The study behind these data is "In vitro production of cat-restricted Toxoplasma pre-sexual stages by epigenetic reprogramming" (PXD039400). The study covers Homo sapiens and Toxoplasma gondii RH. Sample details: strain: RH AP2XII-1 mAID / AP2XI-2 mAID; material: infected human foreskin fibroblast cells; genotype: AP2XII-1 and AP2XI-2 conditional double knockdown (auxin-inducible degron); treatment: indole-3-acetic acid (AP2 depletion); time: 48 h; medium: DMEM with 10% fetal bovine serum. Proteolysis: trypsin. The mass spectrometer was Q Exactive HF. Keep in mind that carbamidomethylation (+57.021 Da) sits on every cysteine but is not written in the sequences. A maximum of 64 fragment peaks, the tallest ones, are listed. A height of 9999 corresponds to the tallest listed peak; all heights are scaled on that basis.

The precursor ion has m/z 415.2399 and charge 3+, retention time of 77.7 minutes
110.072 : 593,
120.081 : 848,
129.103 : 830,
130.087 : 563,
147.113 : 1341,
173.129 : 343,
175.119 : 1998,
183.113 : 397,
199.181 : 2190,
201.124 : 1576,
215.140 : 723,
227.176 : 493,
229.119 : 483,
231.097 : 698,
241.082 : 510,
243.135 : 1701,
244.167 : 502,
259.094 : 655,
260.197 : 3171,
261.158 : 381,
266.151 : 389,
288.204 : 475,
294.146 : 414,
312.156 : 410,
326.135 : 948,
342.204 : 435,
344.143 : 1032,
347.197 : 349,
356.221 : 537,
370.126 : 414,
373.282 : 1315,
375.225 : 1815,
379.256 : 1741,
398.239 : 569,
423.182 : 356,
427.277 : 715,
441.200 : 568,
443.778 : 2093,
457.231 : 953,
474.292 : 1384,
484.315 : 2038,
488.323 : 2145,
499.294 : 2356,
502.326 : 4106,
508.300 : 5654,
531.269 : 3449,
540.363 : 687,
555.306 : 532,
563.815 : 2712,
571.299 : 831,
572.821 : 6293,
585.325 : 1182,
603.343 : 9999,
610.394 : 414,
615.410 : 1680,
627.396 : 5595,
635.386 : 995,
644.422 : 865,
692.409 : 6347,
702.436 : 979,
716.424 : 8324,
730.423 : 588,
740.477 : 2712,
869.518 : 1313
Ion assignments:
  175.119 y1
  201.124 a2
  229.119 b2
  379.256 y6 2+
  427.277 y3-NH3
  443.778 y7 2+
  499.294 y8-H2O 2+
  508.300 y8 2+
  540.363 y4-NH3
  563.815 y9-H2O 2+
  572.821 y9 2+
  627.396 y5-NH3
  644.422 y5
  740.477 y6-NH3
  869.518 y7-NH3
Peptide matches:
1. VEEELSLLRR, probability 0.99
Modified residues: none
Precursor mass error: +3.7 ppm
Explained intensity: 34%
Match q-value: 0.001
Source protein: Dense granule protein 3 (GRA3, B6KEU8)
Location: 115-124
Species: Toxoplasma gondii
Neutral mass: 1242.698 Da